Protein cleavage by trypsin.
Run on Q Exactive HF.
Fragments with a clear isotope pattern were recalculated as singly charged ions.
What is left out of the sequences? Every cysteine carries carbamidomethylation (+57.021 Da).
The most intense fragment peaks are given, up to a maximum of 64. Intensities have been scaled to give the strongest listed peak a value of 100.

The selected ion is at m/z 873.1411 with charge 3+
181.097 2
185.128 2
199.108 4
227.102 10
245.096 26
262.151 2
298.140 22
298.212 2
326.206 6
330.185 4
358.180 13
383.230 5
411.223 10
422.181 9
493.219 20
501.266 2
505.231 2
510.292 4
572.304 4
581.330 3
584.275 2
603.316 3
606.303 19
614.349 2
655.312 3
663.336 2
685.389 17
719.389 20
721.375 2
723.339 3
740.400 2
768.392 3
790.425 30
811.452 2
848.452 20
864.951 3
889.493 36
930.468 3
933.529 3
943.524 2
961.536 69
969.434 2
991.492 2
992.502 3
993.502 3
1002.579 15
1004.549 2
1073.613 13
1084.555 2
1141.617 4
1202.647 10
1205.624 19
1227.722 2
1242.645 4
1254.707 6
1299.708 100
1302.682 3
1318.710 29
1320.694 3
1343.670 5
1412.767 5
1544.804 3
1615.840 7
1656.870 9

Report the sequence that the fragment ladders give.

The precursor is at m/z 873.1411, its charge is 3+, and its neutral mass is 2616.401 Da.

Reading the y ions from the C-terminus, with water plus a proton (19.018) as the start:
y2 262.151: +243.133 = perhaps D + K, or R + S (order unknown)
y3 422.181: +160.030 = C(+57.02)
y4 493.219: +71.038 = A
y5 606.303: +113.084 = L/I
y6 719.389: +113.086 = L/I
y7 790.425: +71.036 = A
y8 889.493: +99.068 = V
y9 1002.579: +113.086 = L/I
y10 1073.613: +71.034 = A
y11 1202.647: +129.034 = E
y12 1299.708: +97.061 = P
y ion 1656.870: +357.162 = unidentified residues
Beyond the last y ion, up to the whole peptide (MH+): 960.54 = unidentified residues

b ions in order from the N-terminus, measured from a proton (1.007):
b ion 501.266: +500.259 = unidentified residues
b ion 572.304: +71.038 = A
b ion 685.389: +113.085 = L/I
b ion 848.452: +163.063 = Y
b ion 961.536: +113.084 = L/I
b ion 1205.624: +244.088 = perhaps D + E, or M(+15.99) + P (order unknown)
b ion 1318.710: +113.086 = L/I
b ion 1544.804: +226.094 = perhaps E + P (order unknown)
b ion 1615.840: +71.036 = A

So far the sequence reads <gap 500.259>ALYL<gap 244.088>LPEALVALLAC<gap 243.133>, with masses in place of the unread parts. Leu and Ile weigh the same, so both are written L.

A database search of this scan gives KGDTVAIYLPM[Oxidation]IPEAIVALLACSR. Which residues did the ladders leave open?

Gap 500.259 -> KGDTV (500.259)
Gap 244.088 -> PM[Oxidation] (244.088)
Gap 243.133 -> SR (243.133)
Its calculated mass is 2616.402 Da, and the precursor gives 2616.401.

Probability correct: 0.99
Peak annotations: y12 1299.71; b9 961.54; y8 889.49; y7 790.43; b12 1318.71; internal-PM[Oxidation] 245.10; internal-PEA 298.14; y6 719.39; b8 848.45; y4 493.22; y5 606.30; b11 1205.62; b7 685.39; y9 1002.58; internal-LPM[Oxidation] 358.18; y10 1073.61; internal-PE 227.10; y11 1202.65; internal-IPEA 411.22; y3 422.18; y15 1656.87; b15 1615.84; b12-CH4SO 1254.71; b6 572.30; internal-PEAIV 510.29; internal-PE-CO 199.11; b14 1544.80; b11++ 603.32; internal-PEAIVA 581.33; internal-PM[Oxidation]IPEA 655.31; y2 262.15; b9-H2O 943.52; b5 501.27; internal-PM[Oxidation]IPE 584.28; internal-AI 185.13; internal-ALL 298.21